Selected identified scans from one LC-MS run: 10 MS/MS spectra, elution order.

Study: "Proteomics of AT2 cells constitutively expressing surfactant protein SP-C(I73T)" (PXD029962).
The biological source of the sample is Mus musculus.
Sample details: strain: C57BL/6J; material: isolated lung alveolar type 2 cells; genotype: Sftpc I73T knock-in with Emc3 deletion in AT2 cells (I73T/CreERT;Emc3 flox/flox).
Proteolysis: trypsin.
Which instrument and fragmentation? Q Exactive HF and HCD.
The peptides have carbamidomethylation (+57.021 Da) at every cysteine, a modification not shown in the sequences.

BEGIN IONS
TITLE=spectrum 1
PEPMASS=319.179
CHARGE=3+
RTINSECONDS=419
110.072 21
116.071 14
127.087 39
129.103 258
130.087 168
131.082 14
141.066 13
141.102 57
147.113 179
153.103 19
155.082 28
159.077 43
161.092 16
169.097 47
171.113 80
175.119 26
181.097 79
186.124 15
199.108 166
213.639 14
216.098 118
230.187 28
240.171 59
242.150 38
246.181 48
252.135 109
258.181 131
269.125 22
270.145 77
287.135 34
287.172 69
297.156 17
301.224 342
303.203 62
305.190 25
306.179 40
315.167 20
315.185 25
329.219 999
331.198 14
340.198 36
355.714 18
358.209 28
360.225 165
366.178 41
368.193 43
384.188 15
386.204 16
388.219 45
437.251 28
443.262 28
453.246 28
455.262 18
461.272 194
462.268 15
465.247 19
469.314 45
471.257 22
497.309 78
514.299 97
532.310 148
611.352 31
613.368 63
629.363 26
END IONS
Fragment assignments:
- 129.103: y1-18
- 147.113: y1
- 130.087: y1-17
- 613.368: y6
- 388.219: y4
- 355.714: y7^2+
- 161.092: a2
- 331.198: y3
Possible sequences:
#1 TSGPPKGPSK - probable, 90%
Explained intensity: 16%; Organism: Mus musculus

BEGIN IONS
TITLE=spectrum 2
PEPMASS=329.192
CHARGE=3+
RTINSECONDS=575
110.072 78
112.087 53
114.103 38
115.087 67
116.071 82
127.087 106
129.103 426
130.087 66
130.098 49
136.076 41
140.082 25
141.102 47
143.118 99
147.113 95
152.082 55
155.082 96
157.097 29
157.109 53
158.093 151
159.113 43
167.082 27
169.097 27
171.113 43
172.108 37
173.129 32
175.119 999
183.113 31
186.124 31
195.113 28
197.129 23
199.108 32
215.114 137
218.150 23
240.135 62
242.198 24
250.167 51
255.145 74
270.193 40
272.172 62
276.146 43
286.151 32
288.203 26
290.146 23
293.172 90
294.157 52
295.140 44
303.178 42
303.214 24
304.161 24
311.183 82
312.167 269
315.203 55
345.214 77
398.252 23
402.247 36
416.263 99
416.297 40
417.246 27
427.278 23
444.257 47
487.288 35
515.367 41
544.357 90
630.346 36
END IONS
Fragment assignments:
- 175.119: y1
- 158.093: y1-17
- 127.087: b2-17^2+
- 112.087: immonium R-17
- 157.109: y1-18
- 303.178: y2
- 270.193: b2
- 402.247: y3
- 286.151: y2-17
- 242.198: a2
- 398.252: b3
Possible sequences:
#1 RLQGEVQR - probable, 90%
Explained intensity: 32%; Organism: Mus musculus

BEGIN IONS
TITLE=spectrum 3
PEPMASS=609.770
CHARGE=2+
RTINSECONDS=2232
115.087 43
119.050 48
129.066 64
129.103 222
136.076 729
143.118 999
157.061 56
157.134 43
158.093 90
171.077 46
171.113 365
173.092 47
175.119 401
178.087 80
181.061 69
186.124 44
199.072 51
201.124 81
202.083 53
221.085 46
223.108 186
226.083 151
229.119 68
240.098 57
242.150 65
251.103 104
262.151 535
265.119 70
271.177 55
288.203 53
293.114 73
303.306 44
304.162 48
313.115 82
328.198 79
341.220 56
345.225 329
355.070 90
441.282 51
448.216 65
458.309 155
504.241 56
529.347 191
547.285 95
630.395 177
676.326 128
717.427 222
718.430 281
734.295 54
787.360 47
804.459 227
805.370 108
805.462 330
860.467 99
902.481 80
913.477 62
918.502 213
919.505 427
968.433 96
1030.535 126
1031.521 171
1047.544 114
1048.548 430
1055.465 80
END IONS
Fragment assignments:
- 136.076: immonium Y
- 262.151: y2
- 175.119: y1
- 223.108: a2
- 676.326: y6
- 805.370: y7
- 251.103: b2
- 968.433: y8
- 547.285: y5
- 158.093: y1-17
- 1055.465: y9
- 448.216: y4
- 787.360: y7-18
Possible sequences:
#1 YSYEEVADSR - secure, 99%
Explained intensity: 27%; Organism: Mus musculus

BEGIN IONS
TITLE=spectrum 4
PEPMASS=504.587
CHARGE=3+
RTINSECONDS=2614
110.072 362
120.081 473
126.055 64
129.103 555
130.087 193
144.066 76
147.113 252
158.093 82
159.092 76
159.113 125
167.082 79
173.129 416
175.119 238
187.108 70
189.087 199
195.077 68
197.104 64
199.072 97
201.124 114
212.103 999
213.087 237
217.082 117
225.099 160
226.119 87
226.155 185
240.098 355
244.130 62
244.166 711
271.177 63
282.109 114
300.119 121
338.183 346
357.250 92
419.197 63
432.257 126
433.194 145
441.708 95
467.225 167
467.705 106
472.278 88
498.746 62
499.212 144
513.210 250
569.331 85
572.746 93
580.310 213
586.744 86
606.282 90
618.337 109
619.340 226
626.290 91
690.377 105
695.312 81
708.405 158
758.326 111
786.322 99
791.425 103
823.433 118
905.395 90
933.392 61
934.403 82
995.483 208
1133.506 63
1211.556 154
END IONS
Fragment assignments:
- 338.183: y2
- 175.119: y1
- 580.310: y4
- 995.483: y8
- 467.225: y3
- 708.405: y5
- 1211.556: y10
- 159.113: a2
- 823.433: y6
- 606.282: y10^2+
- 158.093: y1-17
- 187.108: b2
Possible sequences:
#1 VSISEGDDKIEYR at M+1 - probable, 90%
Explained intensity: 18%

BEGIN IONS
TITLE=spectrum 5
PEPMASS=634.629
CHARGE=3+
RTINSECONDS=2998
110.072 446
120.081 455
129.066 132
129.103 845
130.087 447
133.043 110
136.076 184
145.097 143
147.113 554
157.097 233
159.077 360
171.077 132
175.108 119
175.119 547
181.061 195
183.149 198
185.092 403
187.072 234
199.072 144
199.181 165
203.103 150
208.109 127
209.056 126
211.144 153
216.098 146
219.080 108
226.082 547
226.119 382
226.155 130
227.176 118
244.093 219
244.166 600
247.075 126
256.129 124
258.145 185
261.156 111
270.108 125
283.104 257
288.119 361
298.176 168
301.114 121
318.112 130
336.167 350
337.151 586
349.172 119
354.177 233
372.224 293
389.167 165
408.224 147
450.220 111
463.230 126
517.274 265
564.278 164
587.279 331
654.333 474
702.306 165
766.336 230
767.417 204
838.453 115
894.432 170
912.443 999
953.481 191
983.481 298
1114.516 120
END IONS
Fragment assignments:
- 912.443: y8
- 129.103: y1-18
- 147.113: y1
- 226.082: b2-18
- 130.087: y1-17
- 110.072: immonium H
- 288.119: TAD internal
- 587.279: y5
- 983.481: y9
- 283.104: b3-18
- 244.093: b2
- 258.145: GVT internal
- 894.432: y8-18
- 702.306: y6
- 389.167: TTAD internal
- 564.278: PLDHT internal
- 216.098: a2
- 318.112: ADM internal
- 463.230: PLDH internal
- 270.108: TAD-18 internal
- 301.114: b3
- 1114.516: y10
- 349.172: y3
- 450.220: y4
Possible sequences:
#1 ENGVTTADMAPLDHTSDK - probable, 90%
Explained intensity: 44%; Organism: Mus musculus

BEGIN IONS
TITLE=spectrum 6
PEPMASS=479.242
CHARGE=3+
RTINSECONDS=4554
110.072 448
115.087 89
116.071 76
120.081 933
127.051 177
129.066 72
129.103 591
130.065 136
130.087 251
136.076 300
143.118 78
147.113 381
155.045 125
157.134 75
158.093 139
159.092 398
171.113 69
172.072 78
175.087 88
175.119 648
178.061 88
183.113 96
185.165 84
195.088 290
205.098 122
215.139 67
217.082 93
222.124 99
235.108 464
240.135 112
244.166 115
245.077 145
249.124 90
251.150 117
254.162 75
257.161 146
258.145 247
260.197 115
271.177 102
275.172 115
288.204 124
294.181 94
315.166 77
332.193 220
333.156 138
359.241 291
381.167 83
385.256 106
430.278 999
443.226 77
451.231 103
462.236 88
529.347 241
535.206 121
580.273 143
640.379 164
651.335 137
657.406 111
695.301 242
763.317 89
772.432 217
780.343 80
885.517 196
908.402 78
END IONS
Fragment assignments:
- 120.081: immonium F
- 129.103: y1-18
- 147.113: y1
- 130.087: y1-17
- 651.335: y5
- 260.197: y2
- 443.226: b5
Possible sequences:
#1 KGGEADNLDEFLK - probable, 90%
Explained intensity: 20%; Organism: Mus musculus
Probably co-isolated: GNWGHLDQVAALR (3+, m/z 479.59): b2 172.072, y1 175.119, y2 288.204, y3 359.241, y4 430.278, y5 529.347, y6 657.406, y7 772.432, b7 780.343, y8 885.517, b8 908.402

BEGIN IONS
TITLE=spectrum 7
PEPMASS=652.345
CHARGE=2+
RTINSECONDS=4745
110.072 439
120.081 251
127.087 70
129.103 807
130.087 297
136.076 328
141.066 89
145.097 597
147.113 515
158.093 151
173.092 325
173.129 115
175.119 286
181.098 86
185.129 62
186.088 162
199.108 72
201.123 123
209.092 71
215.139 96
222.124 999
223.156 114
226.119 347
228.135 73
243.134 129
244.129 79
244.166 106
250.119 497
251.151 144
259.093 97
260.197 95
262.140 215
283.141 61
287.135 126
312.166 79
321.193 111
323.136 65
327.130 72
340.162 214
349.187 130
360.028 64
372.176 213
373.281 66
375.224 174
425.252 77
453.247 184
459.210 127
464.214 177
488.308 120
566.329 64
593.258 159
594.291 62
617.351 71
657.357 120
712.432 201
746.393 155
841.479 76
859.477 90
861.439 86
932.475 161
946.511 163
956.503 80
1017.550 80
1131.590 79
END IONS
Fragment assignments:
- 129.103: y1-18
- 145.097: a2
- 147.113: y1
- 173.092: b2
- 130.087: y1-17
- 262.140: y2
- 340.162: b4-18
- 372.176: LEE internal
- 375.224: y3
- 946.511: y8
- 746.393: y6
- 459.210: SLEE internal
- 287.135: b3
- 488.308: y4
- 859.477: y7
- 1017.550: y9
- 244.129: y2-18
- 1131.590: y10
- 617.351: y5
Possible sequences:
#1 TANASLEEIIDK - secure, 99%
Explained intensity: 39%; Organism: Mus musculus

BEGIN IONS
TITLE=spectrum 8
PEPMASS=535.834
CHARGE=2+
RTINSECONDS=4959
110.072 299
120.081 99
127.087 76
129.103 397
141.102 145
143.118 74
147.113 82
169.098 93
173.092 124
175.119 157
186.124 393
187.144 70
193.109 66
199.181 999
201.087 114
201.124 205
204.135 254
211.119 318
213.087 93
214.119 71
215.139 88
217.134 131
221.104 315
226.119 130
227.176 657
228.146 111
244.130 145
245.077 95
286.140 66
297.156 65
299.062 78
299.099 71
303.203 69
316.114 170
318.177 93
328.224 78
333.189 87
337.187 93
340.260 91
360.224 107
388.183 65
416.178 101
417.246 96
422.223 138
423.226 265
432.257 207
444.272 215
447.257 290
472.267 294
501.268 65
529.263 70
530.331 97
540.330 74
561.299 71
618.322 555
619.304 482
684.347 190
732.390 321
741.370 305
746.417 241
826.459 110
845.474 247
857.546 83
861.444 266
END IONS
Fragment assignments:
- 129.103: y1-18
- 186.124: a2
- 244.130: y2-17
- 530.331: y5
- 417.246: y4
- 318.177: y3
- 857.546: y8
- 147.113: y1
- 214.119: b2
- 297.156: b3-18
Possible sequences:
#1 NVTLILVGNK - probable, 90%
Explained intensity: 13%; Organism: Mus musculus
Probably co-isolated: ARPFPDGLAEDIDKGEVSAR (4+, m/z 536.53): y1 175.119, b2 228.146, y3 333.189, y4 432.257, b4 472.267, y5 561.299, y6 618.322, b6 684.347, b7 741.370, y7 746.417, y8 861.444

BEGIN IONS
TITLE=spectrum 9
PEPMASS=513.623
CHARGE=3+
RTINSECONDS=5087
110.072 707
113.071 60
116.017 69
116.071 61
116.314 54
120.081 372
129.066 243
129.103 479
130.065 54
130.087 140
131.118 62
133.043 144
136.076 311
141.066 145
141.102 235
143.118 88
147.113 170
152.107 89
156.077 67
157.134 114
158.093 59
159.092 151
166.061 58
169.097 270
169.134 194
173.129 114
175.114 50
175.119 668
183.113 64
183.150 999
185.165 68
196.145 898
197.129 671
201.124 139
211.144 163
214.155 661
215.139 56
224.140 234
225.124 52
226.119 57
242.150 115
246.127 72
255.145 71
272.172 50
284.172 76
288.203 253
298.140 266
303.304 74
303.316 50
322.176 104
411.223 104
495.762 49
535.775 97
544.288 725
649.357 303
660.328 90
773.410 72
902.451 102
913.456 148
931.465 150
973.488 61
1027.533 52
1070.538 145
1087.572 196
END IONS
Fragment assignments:
- 544.288: y9^2+
- 175.119: y1
- 214.155: a2
- 649.357: y11^2+
- 298.140: PAE internal
- 224.140: b2-18
- 1087.572: y9
- 1070.538: y9-17
- 133.043: immonium C(cam)
- 242.150: b2
- 411.223: IPAE internal
- 322.176: b3-17
- 902.451: y7-17
- 535.775: y9-17^2+
- 660.328: y5-17
- 773.410: y6-17
- 973.488: y8-17
- 158.093: y1-17
- 225.124: b2-17
- 495.762: y8^2+
Possible sequences:
#1 QLPIPAELSCVRR - probable, 90%
Explained intensity: 33%; Organism: Mus musculus

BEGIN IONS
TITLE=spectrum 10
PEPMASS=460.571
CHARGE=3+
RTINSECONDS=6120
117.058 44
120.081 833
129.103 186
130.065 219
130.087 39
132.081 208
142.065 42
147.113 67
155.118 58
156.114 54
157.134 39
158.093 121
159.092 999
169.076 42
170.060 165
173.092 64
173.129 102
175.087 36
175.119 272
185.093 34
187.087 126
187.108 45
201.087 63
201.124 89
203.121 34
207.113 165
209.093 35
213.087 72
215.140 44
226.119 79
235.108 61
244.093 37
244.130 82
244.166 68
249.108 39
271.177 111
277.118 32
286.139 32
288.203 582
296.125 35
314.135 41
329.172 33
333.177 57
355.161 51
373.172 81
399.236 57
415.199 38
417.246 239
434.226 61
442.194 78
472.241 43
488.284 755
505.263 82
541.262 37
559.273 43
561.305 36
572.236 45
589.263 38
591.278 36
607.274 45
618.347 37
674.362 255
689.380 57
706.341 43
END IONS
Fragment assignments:
- 159.092: immonium W
- 120.081: immonium F
- 488.284: y4
- 288.203: y2
- 175.119: y1
- 674.362: y5
- 417.246: y3
- 207.113: SF-28 internal
- 187.087: b3^2+
- 158.093: y1-17
- 271.177: y2-17
- 244.130: b2
- 373.172: b3
- 226.119: b2-18
- 173.092: AE-28 internal
- 201.087: AE internal
- 235.108: SF internal
- 399.236: y3-18
- 355.161: b3-18
- 187.108: VS internal
- 472.241: b4
- 559.273: b5
- 706.341: b6
- 541.262: b5-18
- 329.172: y5-17^2+
Possible sequences:
#1 DKEVSFWAELR - secure, 99%
Explained intensity: 68%; Organism: Mus musculus
Probably co-isolated: TVENFVALATGEK (3+, m/z 460.25): y1 147.113, b2 201.124, y3 333.177, y4 434.226, y5 505.263, b5 591.278, y6 618.347, y7 689.380